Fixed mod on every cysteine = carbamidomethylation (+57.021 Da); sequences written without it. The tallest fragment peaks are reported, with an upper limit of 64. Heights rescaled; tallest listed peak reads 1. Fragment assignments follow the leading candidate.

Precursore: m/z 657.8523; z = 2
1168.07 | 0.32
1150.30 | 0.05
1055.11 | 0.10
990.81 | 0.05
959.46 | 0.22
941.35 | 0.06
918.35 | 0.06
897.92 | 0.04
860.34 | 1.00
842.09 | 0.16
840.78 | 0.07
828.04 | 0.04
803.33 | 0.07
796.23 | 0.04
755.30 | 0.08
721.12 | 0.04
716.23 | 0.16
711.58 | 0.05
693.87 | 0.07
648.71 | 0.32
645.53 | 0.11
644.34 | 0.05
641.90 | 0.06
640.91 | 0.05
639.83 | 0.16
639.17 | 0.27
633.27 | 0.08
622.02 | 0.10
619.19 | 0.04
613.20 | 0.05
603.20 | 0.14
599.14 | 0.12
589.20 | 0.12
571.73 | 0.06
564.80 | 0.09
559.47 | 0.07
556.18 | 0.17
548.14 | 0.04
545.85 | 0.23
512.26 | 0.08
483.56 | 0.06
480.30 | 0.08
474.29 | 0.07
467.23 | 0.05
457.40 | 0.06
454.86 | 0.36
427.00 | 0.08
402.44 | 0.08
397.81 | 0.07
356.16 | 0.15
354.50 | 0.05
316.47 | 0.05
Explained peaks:
474.29  y4
603.20  y5
716.23  y6
803.33  y7
402.44  y7++
860.34  y8
959.46  y9
480.30  y9++
545.85  y10++
356.16  b3
454.86  b4
512.26  b5
599.14  b6
941.35  y9-H2O
427.00  a4
648.71  precursor-H2O++
Match: (-17.03)-QIMVGSLEDVLK
Match probability: 0.99
Alternatives: -
Formula: C58H99N13O19S
Calculated monoisotopic mass: 1313.6901 Da
Precursor neutral mass: 1313.690 Da
Order not shown by the fragments: Q1-I2, D9-K12

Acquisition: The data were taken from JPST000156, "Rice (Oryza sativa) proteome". Sample source (organism): Oryza sativa. Sample conditions: material: undifferentiated cultured cells; extract: tryptic digest; fraction: SCX fraction 2. The peptides result from digestion with trypsin. MS instrument: LTQ Orbitrap. Fragment m/z values are accurate only to about 0.5.